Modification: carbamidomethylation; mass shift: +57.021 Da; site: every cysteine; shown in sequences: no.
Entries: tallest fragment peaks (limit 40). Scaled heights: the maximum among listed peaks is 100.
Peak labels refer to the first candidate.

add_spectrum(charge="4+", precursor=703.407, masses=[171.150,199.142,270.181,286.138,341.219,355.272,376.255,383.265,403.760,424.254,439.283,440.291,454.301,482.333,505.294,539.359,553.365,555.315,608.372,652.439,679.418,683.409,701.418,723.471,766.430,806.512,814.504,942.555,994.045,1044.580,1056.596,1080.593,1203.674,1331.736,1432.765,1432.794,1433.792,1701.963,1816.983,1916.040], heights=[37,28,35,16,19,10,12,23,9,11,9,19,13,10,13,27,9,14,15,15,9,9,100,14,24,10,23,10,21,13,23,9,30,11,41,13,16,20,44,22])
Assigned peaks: 171.150 is a_2; 199.142 is b_2; 270.181 is b_3; 286.138 is internal-AVD; 341.219 is internal-ALVG; 355.272 is a_4; 376.255 is y_3; 383.265 is b_4; 482.333 is b_5; 505.294 is y_4; 539.359 is b_6; 555.315 is internal-PVETK; 652.439 is b_7; 683.409 is y_6-H2O; 701.418 is y_6; 723.471 is b_8; 766.430 is y_13++; 806.512 is b_9-H2O; 814.504 is y_7; 942.555 is y_8; 994.045 is y_18++; 1044.580 is y_19++; 1056.596 is y_9; 1203.674 is y_10; 1331.736 is y_11; 1432.765 is y_12; 1701.963 is y_15; 1816.983 is y_16; 1916.040 is y_17
Putative peptide: VVALVGIATAVDGLVTQFNQLPVETKK 99%
Modified residues: none | Calculated monoisotopic mass: 2809.5953 Da | Share of listed intensity explained: 84% | Order not fixed by the main ion series: G13-L14, P22-V23, T25-K27

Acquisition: organism=Sus scrofa domesticus. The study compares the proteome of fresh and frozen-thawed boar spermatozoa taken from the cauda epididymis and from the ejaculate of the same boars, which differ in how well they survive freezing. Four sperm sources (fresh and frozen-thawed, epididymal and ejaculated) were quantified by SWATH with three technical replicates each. Sample conditions: material: spermatozoa. The proteins were cleaved with trypsin. Measurements were performed with TripleTOF 5600 as the instrument.